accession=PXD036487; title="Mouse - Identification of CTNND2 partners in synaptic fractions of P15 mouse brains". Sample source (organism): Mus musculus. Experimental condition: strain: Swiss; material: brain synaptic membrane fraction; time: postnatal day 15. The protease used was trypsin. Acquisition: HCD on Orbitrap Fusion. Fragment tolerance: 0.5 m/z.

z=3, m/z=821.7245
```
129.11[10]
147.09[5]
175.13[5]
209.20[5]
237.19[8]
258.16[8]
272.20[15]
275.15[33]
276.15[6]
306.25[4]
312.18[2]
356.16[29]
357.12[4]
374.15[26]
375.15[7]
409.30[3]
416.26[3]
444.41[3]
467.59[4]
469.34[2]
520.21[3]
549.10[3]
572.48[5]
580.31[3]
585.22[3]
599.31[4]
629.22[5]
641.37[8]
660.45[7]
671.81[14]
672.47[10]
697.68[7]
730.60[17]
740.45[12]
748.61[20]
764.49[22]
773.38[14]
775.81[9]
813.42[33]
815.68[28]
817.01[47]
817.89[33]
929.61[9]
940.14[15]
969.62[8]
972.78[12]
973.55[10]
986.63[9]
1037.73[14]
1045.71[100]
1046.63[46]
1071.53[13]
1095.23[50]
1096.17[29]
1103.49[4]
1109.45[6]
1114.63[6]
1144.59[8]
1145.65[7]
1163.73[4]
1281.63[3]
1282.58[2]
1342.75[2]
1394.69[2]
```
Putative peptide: HHVPNPSNGELHSQYHGYYVK, 99%
Mods: none | Molecular formula: C111H155N33O32 | Precursor error: +0.0 ppm | Share of listed intensity explained: 48% | Cleavages seen: 12 of 20 | Source protein: Junctophilin-1 (Jph1, Q9ET80) | Order taken from the database: P4-N5, P6-E10, S13-Q14, Y15-H16, G17-Y18
Peak identities: y_1-H2O (129.11), y_1 (147.09), b_2 (275.15), b_3-H2O (356.16), b_3-H2O iso1 (357.12), b_3 (374.15), b_3 iso1 (375.15), y_3 (409.30), b_5 (585.22), y_5 (629.22), y_10 2+ (641.37), b_12 2+ (660.45), y_19 3+ (730.60), b_20 3+ (773.38), parent-H2O 3+ (815.68), y_7 (929.61), y_16 2+ (940.14), y_18 2+ (1045.71), y_19 2+ (1095.23), b_19 2+ (1109.45), y_9 (1144.59), y_9 iso1 (1145.65), y_20 2+ (1163.73), y_10 (1281.63), y_10 iso1 (1282.58), y_11 (1394.69)